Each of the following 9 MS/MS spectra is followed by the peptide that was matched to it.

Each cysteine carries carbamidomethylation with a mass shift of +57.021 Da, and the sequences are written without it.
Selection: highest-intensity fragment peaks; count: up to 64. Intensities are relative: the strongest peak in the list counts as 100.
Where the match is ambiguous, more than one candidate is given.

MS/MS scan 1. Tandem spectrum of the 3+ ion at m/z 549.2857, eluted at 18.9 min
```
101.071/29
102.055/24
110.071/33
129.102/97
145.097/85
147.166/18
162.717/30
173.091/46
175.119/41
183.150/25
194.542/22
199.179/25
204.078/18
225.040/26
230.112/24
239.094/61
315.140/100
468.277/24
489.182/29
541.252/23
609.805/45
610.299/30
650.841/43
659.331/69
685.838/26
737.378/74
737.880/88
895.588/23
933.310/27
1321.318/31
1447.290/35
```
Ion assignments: {"101.071": "imm. Q", "102.055": "imm. E", "145.097": "a2", "173.091": "b2", "175.119": "y1", "230.112": "b3", "609.805": "y9^2", "659.331": "y10^2", "737.378": "y12^2", "737.880": "y12^2+i"}
Top candidate: TAGVVEKMQQRQDR
Conf.: good
Alternative assignments: -

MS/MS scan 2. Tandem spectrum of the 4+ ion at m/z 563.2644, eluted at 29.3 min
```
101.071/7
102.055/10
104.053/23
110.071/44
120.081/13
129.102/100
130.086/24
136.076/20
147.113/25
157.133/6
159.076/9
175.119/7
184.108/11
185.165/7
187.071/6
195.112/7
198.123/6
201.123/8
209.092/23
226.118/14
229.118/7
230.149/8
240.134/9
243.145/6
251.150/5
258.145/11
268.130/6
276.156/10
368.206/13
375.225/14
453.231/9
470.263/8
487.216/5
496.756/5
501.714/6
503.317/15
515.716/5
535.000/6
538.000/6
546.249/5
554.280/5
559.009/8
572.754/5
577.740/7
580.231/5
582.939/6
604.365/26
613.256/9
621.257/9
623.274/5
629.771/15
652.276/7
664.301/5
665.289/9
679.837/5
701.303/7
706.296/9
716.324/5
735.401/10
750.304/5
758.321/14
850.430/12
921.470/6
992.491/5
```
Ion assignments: {"101.071": "imm. Q", "102.055": "imm. E", "104.053": "imm. M", "110.071": "imm. H", "129.102": "y1-H2O", "130.086": "y1-NH3", "136.076": "imm. Y", "147.113": "y1", "159.076": "int DA-CO", "187.071": "int DA", "201.123": "int LD-CO", "226.118": "b2-NH3", "229.118": "int LD", "230.149": "int TK", "243.145": "b2", "251.150": "int HL", "258.145": "y2-H2O", "276.156": "y2", "368.206": "y6^2", "375.225": "y3", "453.231": "y12^3", "487.216": "b4", "496.756": "y9^2", "503.317": "y4", "515.716": "b8^2", "554.280": "y10^2", "559.009": "p-NH3^4", "604.365": "y5", "621.257": "b10-NH3^2", "629.771": "b10^2", "665.289": "b11^2", "735.401": "y6", "758.321": "b13^2", "850.430": "y7", "921.470": "y8"}
Top candidate: NKEDQYDHLDAADMTKVEK
Conf.: firm
Alternative assignments: -

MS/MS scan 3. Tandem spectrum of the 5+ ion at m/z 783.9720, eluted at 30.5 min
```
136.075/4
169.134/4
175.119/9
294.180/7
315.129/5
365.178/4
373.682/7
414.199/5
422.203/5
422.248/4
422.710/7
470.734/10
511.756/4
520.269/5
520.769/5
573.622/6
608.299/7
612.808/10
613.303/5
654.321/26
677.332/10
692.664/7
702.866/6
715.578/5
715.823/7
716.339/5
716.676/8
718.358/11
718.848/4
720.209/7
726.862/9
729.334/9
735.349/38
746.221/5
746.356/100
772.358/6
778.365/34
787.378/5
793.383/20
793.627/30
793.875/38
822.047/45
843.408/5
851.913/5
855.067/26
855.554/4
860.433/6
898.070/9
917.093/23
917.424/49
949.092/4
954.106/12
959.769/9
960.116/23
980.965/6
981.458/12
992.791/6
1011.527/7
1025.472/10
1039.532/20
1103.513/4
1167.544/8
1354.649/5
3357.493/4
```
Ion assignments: {"136.075": "imm. Y", "175.119": "y1", "294.180": "int PPV", "315.129": "int QGE", "373.682": "b6^2", "414.199": "int VQGE", "422.203": "b7^2", "470.734": "b8^2", "511.756": "b9-NH3^2", "520.269": "b9^2", "520.769": "b9^2+i", "573.622": "y15^3", "608.299": "int PPVQGE", "612.808": "b11^2", "654.321": "y17^3", "677.332": "b12^2", "692.664": "y18^3", "702.866": "y11^2", "716.339": "y19^3", "716.676": "y19^3+i", "718.358": "b13-NH3^2", "726.862": "b13^2", "729.334": "b6-NH3", "735.349": "y20^3", "746.356": "b6", "778.365": "y21^3", "787.378": "y13-NH3^2", "822.047": "y22^3", "843.408": "b7", "855.067": "y23^3", "898.070": "y24^3", "917.093": "y25^3", "917.424": "y25^3+i", "959.769": "y26^3", "980.965": "y17^2", "981.458": "y17^2+i", "992.791": "y27^3", "1039.532": "b9"}
Top candidate: RPQYSNPPVQGEVMEGADNQGAGEQGRPVRQNMYR
Conf.: good
Alternative assignments: -

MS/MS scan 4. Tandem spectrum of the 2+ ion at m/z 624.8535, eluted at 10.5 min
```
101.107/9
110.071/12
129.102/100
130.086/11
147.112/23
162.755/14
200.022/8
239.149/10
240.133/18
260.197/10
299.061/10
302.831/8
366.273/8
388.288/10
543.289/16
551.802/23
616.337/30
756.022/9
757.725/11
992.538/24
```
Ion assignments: {"101.107": "a1", "129.102": "y1-H2O", "130.086": "y1-NH3", "147.112": "y1", "239.149": "b2-H2O", "240.133": "b2-NH3", "260.197": "y2", "388.288": "y3", "543.289": "b9-NH3^2", "551.802": "b9^2", "616.337": "p-NH3^2", "992.538": "y8"}
Top candidate: KQMSKEEKLK
Conf.: good
Alternative assignments: -

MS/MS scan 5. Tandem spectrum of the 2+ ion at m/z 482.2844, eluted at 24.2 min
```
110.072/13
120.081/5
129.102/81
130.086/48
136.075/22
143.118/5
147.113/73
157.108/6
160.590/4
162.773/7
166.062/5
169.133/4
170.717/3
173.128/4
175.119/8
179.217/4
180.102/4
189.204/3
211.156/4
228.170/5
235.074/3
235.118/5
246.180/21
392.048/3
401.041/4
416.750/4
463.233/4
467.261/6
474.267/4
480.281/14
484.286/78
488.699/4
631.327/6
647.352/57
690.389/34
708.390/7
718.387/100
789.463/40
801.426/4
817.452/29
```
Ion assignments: {"129.102": "y1-H2O", "130.086": "y1-NH3", "136.075": "imm. Y", "147.113": "y1", "228.170": "y2-H2O", "246.180": "y2", "467.261": "b4-NH3", "480.281": "y4", "484.286": "b4", "647.352": "b5", "690.389": "a6", "708.390": "y6", "718.387": "b6", "789.463": "a7", "817.452": "b7"}
Top candidate: RVIDYAVK
Conf.: firm
Alternative assignments: -

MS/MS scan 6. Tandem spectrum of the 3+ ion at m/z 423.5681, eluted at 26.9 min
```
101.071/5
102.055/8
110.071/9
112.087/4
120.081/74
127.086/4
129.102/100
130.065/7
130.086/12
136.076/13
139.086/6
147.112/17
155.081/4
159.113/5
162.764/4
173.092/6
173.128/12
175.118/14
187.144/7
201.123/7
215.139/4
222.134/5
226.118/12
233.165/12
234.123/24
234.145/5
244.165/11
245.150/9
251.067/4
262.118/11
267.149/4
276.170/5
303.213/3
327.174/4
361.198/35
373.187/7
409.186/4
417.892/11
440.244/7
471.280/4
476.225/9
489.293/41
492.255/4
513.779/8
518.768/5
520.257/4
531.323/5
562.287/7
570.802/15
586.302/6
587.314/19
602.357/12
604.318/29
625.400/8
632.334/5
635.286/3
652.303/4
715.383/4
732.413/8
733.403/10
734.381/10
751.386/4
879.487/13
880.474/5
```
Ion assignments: {"112.087": "imm. R-NH3", "120.081": "imm. F", "129.102": "y1-H2O", "130.086": "y1-NH3", "147.112": "y1", "226.118": "b2-NH3", "245.150": "y3^2", "303.213": "y2", "373.187": "b3-NH3", "409.186": "int NFF", "417.892": "p-NH3^3", "440.244": "y6^2", "471.280": "y3-H2O", "489.293": "y3", "513.779": "y7^2", "520.257": "b4-NH3", "562.287": "y8-NH3^2", "570.802": "y8^2", "604.318": "y4", "715.383": "y5-NH3", "732.413": "y5", "879.487": "y6"}
Top candidate: KNFFKDWRK
Conf.: firm
Alternative assignments: -

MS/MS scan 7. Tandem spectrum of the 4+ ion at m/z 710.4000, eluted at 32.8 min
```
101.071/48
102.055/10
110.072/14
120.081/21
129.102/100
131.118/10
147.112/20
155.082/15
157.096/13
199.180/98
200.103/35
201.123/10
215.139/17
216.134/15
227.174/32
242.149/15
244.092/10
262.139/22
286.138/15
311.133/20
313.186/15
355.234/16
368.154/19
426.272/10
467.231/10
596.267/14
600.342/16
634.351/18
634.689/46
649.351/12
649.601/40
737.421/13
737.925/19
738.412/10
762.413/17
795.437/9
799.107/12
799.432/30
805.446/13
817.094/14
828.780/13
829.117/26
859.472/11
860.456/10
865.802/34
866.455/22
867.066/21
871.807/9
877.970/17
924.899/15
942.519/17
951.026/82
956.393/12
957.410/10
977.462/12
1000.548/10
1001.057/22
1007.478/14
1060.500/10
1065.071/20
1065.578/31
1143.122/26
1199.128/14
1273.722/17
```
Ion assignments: {"101.071": "imm. Q", "102.055": "imm. E", "129.102": "y1-H2O", "147.112": "y1", "199.180": "a2", "227.174": "b2", "262.139": "y2", "286.138": "int GVE", "313.186": "int LQA", "355.234": "b3", "426.272": "b4", "634.351": "y16^3", "737.421": "y12^2", "737.925": "y12^2+i", "762.413": "y20^3", "828.780": "y22^3", "829.117": "y22^3+i", "942.519": "y16-NH3^2", "951.026": "y16^2", "1000.548": "y17^2", "1001.057": "y17^2+i", "1065.071": "y18^2", "1065.578": "y18^2+i", "1143.122": "y20^2", "1273.722": "y10"}
Top candidate: LLQAQGVEVPSKDSLPKKRPIYEDK
Conf.: good
Alternative assignments: -

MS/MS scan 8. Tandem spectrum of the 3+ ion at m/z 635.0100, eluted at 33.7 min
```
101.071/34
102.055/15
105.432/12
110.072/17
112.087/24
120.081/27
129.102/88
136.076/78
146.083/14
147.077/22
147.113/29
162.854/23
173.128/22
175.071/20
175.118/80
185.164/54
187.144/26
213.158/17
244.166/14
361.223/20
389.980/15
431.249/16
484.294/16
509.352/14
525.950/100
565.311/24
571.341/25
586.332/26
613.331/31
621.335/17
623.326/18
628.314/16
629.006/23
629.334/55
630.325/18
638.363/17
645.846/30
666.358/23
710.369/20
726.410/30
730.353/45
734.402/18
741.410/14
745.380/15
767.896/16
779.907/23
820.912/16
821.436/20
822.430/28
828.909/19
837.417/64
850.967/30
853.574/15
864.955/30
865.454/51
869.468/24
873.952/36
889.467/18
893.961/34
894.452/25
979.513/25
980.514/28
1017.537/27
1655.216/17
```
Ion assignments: {"101.071": "imm. Q", "102.055": "imm. E", "112.087": "imm. R-NH3", "136.076": "imm. Y", "175.118": "y1", "185.164": "a2", "213.158": "b2", "484.294": "b4", "525.950": "y12^3", "613.331": "b5", "621.335": "b10-NH3^2", "628.314": "y5-NH3", "629.006": "p-H2O^3", "629.334": "p-NH3^3", "645.846": "y10^2", "710.369": "y11^2", "726.410": "b6", "741.410": "y6-NH3", "779.907": "y12-NH3^2", "837.417": "y13-NH3^2", "864.955": "b14^2", "865.454": "b14^2+i", "869.468": "y7-NH3", "889.467": "b7", "893.961": "y14-NH3^2", "1017.537": "b8"}
Top candidate: VIDRELYQQLQRGER
Conf.: firm
Alternative assignments: -

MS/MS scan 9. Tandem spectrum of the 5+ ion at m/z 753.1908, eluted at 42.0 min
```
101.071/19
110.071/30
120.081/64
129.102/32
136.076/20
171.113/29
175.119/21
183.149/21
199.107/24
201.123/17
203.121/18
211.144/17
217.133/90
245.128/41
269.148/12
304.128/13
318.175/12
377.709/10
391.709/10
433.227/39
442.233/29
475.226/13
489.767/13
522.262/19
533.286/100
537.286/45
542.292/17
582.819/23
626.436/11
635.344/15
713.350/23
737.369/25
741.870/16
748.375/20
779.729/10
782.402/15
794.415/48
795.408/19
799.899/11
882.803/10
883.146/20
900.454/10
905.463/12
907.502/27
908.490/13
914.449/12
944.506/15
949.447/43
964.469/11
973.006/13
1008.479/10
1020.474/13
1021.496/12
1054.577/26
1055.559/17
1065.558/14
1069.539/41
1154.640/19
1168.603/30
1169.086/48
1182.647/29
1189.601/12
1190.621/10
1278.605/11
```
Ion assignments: {"101.071": "imm. Q", "110.071": "imm. H", "120.081": "imm. F", "171.113": "int PT-CO", "175.119": "y1", "183.149": "int PL-CO", "199.107": "int PT", "201.123": "int LS", "211.144": "int PL", "217.133": "int PF-CO", "245.128": "int PF", "269.148": "y4^2", "318.175": "b5^2", "391.709": "b6^2", "433.227": "b7-H2O^2", "442.233": "b7^2", "475.226": "y8^2", "489.767": "b8-H2O^2", "522.262": "b4", "533.286": "b9-H2O^2", "537.286": "y4", "542.292": "b9^2", "582.819": "b10-H2O^2", "635.344": "b5", "713.350": "y20^3", "737.369": "y6", "782.402": "b6", "799.899": "y15^2", "949.447": "y8", "964.469": "y18^2", "1020.474": "y9", "1065.558": "b9-H2O", "1069.539": "y20^2", "1168.603": "y22^2", "1182.647": "b10"}
Top candidate: MRPHIFTLSVPFPTPLEAEIAHGSLAPDAEPHQR
Conf.: good
Alternative assignments: -

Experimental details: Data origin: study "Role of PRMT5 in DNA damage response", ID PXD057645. Taxonomy: Homo sapiens. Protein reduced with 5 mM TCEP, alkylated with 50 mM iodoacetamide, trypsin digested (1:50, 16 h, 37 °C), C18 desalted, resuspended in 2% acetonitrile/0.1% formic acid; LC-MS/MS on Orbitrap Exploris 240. Experimental condition: treatment: untreated. For digestion, trypsin was used. Instrument and fragmentation method: Orbitrap Exploris 240, HCD.